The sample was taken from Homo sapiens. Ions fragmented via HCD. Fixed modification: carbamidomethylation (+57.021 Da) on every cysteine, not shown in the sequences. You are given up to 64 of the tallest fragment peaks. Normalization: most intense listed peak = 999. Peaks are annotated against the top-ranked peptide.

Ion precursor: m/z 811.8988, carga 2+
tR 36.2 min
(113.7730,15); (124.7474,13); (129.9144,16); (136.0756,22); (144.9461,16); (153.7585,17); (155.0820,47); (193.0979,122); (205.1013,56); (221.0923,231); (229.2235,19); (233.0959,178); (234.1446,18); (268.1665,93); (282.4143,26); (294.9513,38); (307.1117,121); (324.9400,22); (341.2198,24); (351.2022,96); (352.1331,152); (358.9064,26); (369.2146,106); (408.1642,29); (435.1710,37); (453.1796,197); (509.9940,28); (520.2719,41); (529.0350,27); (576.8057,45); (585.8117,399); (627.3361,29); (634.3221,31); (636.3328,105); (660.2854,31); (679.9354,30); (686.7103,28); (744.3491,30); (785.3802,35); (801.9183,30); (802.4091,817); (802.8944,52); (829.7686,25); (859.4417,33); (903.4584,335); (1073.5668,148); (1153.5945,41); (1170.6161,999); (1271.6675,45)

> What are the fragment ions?
y2 (234.14), y5 (520.27), y6 (634.32), y8 (802.41), y9 (903.46), y11 (1073.57), y12 (1170.62), y12++ (585.81), y13 (1271.67), y13++ (636.33), b2 (221.09), b3 (352.13), b4 (453.18), y8-NH3 (785.38), y12-NH3 (1153.59), y12-H2O++ (576.81), y13-H2O++ (627.34), b4-H2O (435.17), a2 (193.10), precursor-H2O++ (802.89), int(PG) (155.08), int(MT-CO) (205.10), int(MT) (233.10), int(PGL) (268.17), int(TPGL) (369.21), immonium Y (136.08)

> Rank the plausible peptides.
GYMTPGLTPANSQASK
Probability: 99%

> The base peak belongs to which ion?
The peak at m/z 1170.6161 comes from y12, that is, the last 12 residues (PGLTPANSQASK), charge 1+.